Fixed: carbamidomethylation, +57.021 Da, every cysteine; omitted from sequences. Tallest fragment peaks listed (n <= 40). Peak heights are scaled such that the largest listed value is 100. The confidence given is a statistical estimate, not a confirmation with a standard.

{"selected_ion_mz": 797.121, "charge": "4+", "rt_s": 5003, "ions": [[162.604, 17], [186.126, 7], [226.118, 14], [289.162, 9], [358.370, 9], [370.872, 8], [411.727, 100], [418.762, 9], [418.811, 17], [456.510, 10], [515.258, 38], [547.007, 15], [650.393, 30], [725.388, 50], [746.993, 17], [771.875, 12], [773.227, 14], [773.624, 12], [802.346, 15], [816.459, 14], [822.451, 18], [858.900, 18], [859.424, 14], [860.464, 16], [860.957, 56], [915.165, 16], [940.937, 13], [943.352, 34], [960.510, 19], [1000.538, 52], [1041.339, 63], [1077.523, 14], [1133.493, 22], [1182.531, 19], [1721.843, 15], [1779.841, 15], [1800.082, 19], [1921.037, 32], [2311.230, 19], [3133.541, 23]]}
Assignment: KGS[+79.9663]DEEEADPQSLSTVRPEEVPPIPENR (probable)
Modifications: phosphorylation on S3; Elemental formula: C130H210N37O54P; Calculated monoisotopic mass: 3184.4561 Da; Backbone bonds with an ion: 8 of 27; Protein match: peptidylprolyl isomerase (LOC113050971, A0A6P6KD63); Position in protein: 239-266; Neutral mass: 3184.455 Da
Assignments: 289.162 is y2, 515.258 is y4, 725.388 is y6, 822.451 is y7, 411.727 is y7++, 860.464 is y15++, 960.510 is y17++, 186.126 is b2, 1041.339 is b9, 1182.531 is b21++, 943.352 is b9-H3PO4, 226.118 is int(PQ)

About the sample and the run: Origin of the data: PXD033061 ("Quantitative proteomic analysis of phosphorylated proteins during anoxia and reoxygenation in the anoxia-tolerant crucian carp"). Organism(s): Carassius carassius. Conditions of this sample: material: brain; extract: phosphopeptides (TiO2 enrichment). Proteins were proteolysed with trypsin. The data come from Q Exactive.